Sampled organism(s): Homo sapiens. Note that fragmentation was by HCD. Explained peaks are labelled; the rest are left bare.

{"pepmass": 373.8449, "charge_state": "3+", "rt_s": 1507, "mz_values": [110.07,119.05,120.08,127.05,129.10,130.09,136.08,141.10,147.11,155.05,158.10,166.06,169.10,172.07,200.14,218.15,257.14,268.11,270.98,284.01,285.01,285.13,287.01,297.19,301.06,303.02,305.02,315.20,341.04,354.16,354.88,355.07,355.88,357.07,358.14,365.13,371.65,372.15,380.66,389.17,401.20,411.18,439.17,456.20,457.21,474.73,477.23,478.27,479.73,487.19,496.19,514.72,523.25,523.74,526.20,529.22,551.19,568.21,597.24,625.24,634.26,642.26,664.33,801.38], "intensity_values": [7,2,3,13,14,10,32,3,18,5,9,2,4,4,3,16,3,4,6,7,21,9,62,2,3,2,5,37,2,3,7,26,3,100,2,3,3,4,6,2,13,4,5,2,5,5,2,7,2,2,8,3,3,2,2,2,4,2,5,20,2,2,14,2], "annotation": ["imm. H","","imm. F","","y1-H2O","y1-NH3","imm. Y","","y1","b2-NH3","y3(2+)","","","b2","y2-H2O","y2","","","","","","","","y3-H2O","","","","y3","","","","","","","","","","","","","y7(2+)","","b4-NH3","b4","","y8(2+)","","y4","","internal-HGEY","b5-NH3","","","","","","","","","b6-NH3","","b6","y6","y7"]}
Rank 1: GNFHGEYPAK (very high)
Modified residues: none | Calculated monoisotopic mass: 1118.5145 Da | Error: -1.5 ppm | Source protein: Histidine ammonia-lyase (HAL, P42357) | Organism: Homo sapiens | Neutral mass: 1118.513 Da | Residues the ladder does not order: G1-N2, G5-E6